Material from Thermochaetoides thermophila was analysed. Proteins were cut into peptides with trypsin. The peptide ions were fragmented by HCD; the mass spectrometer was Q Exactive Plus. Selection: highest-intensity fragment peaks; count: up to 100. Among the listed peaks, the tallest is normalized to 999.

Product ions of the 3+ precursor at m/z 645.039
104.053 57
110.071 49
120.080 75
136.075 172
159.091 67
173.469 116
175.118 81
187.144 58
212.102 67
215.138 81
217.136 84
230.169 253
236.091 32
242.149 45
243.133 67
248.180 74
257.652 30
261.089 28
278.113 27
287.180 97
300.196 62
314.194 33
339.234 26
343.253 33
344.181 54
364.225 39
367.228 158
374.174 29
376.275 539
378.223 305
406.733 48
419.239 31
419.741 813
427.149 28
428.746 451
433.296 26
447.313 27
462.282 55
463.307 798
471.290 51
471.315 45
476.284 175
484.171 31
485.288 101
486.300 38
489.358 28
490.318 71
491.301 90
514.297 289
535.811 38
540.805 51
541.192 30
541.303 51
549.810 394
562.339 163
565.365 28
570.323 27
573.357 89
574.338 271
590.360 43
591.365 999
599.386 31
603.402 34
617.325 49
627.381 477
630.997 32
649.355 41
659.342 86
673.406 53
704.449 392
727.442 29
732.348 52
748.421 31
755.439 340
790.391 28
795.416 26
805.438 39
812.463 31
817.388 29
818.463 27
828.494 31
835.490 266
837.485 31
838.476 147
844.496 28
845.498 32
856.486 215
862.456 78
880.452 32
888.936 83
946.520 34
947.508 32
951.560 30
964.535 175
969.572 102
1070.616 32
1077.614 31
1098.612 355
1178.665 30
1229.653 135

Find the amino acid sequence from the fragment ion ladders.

Precursor record: m/z 645.039 | charge 3+ | neutral mass 1932.095 Da.

The y ladder begins at 19.018 (water plus a proton) and is read from the C-terminus:
y1 376.275: +357.257 = K(+229.16)
y2 463.307: +87.032 = S
y3 591.365: +128.058 = Q
y4 704.449: +113.084 = L/I
y5 835.490: +131.041 = M
y6 964.535: +129.045 = E
y7 1077.614: +113.079 = L/I
y8 1178.665: +101.051 = T
MH+ minus the last y ion: 754.44 = a gap of unknown composition

Reading from the N-terminal end, the b series starts at a proton (1.007):
b1 367.228: +366.221 = H with the terminal +229.16
b2 514.297: +147.069 = F
b3 627.381: +113.084 = L/I
b4 755.439: +128.058 = Q
b5 856.486: +101.047 = T
b6 969.572: +113.086 = L/I
b7 1098.612: +129.040 = E
b8 1229.653: +131.041 = M

So the match is (tmt)-HFIQTLEMIQSK(tmt), and its mass works out to 1932.091 Da. The ladders do not distinguish L from I.

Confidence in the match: high
Fragment assignments: 591.37: y3, 419.74: b5-H2O²⁺, 463.31: y2, 376.28: y1, 627.38: b3, 428.75: b5²⁺, 549.81: b7²⁺, 704.45: y4, 1098.61: b7, 755.44: b4, 378.22: b4²⁺, 514.30: b2, 574.34: y3-NH3, 835.49: y5, 230.17: tag ion, 856.49: b5, 964.54: y6, 476.28: b6-H2O²⁺, 367.23: b1, 838.48: b5-H2O, 1229.65: b8, 969.57: b6, 485.29: b6²⁺, 287.18: y3-H2O²⁺, 573.36: y3-H2O, 215.14: TL internal, 120.08: imm. F, 243.13: LE internal, 187.14: TL-CO internal, 104.05: imm. M, 344.18: TLE internal, 541.30: b7-H2O²⁺ 13C, 540.81: b7-H2O²⁺, 110.07: imm. H, 242.15: IQ internal, 486.30: a2, 946.52: y6-H2O, 314.19: b3²⁺, 1070.62: a7, 947.51: y6-NH3, 828.49: a5, 599.39: a3, 1077.61: y7, 257.65: b2²⁺, 951.56: b6-H2O, 1178.67: y8, 727.44: a4, 374.17: LEM internal, 261.09: EM internal, 818.46: y5-NH3, 339.23: a1